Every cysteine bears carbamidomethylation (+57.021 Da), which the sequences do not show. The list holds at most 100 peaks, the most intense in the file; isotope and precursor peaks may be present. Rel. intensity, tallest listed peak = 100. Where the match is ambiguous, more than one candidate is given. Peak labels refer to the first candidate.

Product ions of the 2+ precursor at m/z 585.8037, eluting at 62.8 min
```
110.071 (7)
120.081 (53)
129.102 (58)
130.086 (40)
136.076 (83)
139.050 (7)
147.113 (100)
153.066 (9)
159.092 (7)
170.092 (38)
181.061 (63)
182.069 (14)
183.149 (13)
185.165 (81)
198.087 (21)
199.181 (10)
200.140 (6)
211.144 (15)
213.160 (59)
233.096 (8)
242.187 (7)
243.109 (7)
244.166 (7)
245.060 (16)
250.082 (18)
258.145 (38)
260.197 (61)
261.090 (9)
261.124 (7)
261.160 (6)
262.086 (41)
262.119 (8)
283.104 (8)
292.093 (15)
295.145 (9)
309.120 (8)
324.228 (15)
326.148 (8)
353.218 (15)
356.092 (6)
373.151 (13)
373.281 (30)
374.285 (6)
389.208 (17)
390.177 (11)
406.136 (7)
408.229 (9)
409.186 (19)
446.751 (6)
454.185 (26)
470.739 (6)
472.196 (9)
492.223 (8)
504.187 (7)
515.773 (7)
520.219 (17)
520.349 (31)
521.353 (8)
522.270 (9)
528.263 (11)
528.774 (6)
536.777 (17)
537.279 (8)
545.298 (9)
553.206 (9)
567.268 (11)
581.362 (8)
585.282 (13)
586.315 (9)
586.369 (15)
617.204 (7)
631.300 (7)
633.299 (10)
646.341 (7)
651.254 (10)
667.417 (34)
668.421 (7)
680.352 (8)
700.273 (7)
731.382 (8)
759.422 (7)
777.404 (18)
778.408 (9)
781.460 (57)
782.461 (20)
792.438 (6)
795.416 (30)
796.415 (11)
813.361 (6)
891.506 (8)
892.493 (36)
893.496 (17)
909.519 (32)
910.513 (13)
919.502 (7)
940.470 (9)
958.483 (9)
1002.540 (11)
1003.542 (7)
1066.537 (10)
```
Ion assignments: y1 (147.113), y2 (260.197), y3 (373.281), y4 (520.349), y5 (667.417), y6 (781.460), y7 (909.519), b2 (262.086), b4 (504.187), b5 (651.254), y1-H2O (129.102), y1-NH3 (130.086), y2-H2O (242.187), y7-NH3 (892.493), y7-NH3++ (446.751), b2-CH4SO (198.087), b2-NH3 (245.060), b3-CH4SO (326.148), int. QNF (390.177), int. FFL (408.229), int. NFF (409.186), int. NFFL (522.270), Imm-F (120.081), y3 isotope (374.285), y4 isotope (521.353), y5 isotope (668.421), y6 isotope (782.461), y7-NH3 isotope (893.496)
Call: NM(ox)QNFFLLK
P(correct): 99%
Modified residues: oxidation on M2 | Formula: C54H83N13O14S | Precursor mass error: +2.2 ppm | Bond coverage: 7 of 8 | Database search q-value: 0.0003 | Precursor neutral mass: 1169.593 Da | Order not shown by the fragments: N1-M2

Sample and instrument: The proteins underwent trypsin digestion. Acquisition: HCD on Orbitrap Exploris 480.